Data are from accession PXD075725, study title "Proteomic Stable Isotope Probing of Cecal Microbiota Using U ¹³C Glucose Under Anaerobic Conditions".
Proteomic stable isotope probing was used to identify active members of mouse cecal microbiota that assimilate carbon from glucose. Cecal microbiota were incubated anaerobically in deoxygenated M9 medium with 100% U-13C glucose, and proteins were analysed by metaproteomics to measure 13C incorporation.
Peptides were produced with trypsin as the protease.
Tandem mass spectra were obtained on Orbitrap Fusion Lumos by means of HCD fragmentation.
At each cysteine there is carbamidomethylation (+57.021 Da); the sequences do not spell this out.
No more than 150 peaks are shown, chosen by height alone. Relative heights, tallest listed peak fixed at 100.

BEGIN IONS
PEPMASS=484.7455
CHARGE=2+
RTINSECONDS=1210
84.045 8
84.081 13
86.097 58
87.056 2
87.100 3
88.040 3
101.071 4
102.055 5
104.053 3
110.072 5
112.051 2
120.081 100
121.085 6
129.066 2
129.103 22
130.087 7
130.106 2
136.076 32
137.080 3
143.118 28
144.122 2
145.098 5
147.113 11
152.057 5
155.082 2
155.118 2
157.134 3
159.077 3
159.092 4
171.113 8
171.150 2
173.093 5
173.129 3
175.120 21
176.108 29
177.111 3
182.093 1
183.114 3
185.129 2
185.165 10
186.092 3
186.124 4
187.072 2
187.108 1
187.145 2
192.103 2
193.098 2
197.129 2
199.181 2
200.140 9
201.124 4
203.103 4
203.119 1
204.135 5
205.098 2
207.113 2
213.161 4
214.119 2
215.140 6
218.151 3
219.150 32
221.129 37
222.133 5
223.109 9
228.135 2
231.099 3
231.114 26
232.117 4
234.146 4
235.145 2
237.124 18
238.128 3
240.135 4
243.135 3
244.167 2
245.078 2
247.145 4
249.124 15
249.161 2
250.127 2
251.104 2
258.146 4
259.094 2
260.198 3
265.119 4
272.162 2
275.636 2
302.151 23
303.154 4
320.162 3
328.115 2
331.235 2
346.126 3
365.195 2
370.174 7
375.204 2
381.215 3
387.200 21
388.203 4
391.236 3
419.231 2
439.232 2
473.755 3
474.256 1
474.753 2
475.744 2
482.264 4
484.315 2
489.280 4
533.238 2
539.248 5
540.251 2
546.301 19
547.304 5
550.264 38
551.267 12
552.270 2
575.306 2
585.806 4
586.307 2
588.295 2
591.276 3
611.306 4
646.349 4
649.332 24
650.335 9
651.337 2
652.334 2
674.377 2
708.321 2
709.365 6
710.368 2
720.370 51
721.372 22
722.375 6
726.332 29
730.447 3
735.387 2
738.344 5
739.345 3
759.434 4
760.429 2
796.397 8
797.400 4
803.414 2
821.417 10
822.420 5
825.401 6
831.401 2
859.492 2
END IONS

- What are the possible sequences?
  {"FTAVYPDR": 0.99}

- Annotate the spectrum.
    120.081 F immonium
  720.370 y6
  550.264 y4
  221.129 a2
  136.076 Y immonium
  143.118 int(AV-CO)
  231.114 b2-H2O
  649.332 y5
  302.151 b3-H2O
  721.372 y6 iso1
  175.120 y1
  387.200 y3
  249.124 b2
  551.267 y4 iso1
  821.417 y7
  650.335 y5 iso1
  171.113 int(AV)
  370.174 y3-NH3
  121.085 F immonium iso1
  722.375 y6 iso2
  173.093 int(TA)
  145.098 int(TA-CO)
  222.133 a2 iso1
  822.420 y7 iso1
  303.154 b3-H2O iso1
  232.117 b2-H2O iso1
  388.203 y3 iso1
  391.236 a4
  137.080 Y immonium iso1
  88.040 D immonium
  320.162 b3
  275.636 y4 2+
  803.414 y7-H2O
  250.127 b2 iso1
  651.337 y5 iso2
  552.270 y4 iso2
  155.082 int(TA-H2O)
  272.162 int(TAV)
  144.122 int(AV-CO) iso1
  533.238 y4-NH3
  475.744 precursor-H2O 2+
  419.231 b4

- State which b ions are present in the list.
  b2, b3 and b4.

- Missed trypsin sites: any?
  No missed cleavages.